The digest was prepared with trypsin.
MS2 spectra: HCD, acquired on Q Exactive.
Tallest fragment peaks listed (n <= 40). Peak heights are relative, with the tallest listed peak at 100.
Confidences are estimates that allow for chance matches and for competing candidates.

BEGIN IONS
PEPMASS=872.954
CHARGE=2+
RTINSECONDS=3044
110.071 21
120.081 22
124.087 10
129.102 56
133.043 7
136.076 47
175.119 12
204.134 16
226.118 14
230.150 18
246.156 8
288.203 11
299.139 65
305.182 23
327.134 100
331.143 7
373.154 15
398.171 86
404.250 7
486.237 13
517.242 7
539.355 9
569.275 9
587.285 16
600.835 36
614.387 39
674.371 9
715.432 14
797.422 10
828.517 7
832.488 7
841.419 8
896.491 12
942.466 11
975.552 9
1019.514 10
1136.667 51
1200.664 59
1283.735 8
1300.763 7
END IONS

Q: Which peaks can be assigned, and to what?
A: immonium F at 120.081 | immonium Y at 136.076 | y2 at 204.134 | PQ internal at 226.118 | TK internal at 230.150 | a2 at 299.139 | y3 at 305.182 | b2 at 327.134 | PQM[Oxidation] internal at 373.154 | b3 at 398.171 | y4 at 404.250 | PQM[Oxidation]I internal at 486.237 | PLVTK internal at 539.355 | PQM[Oxidation]IT internal at 587.285 | y11(2+) at 600.835 | y6 at 614.387 | y12(2+) at 674.371 | y7 at 715.432 | y8 at 828.517 | y9 at 975.552 | y11-CH4SO at 1136.667 | y11 at 1200.664 | y12-CH4SO at 1283.735

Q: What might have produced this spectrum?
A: YYAFPQM[Oxidation]ITPLVTKG
P(correct): 99%

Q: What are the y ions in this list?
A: y2, y3, y4, y6, y7, y8, y9, y11 and y12.

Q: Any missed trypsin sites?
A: 1 left uncut: after K14.

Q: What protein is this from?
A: Guanidinoacetate N-methyltransferase (GAMT, Q14353), residues 222 to 236.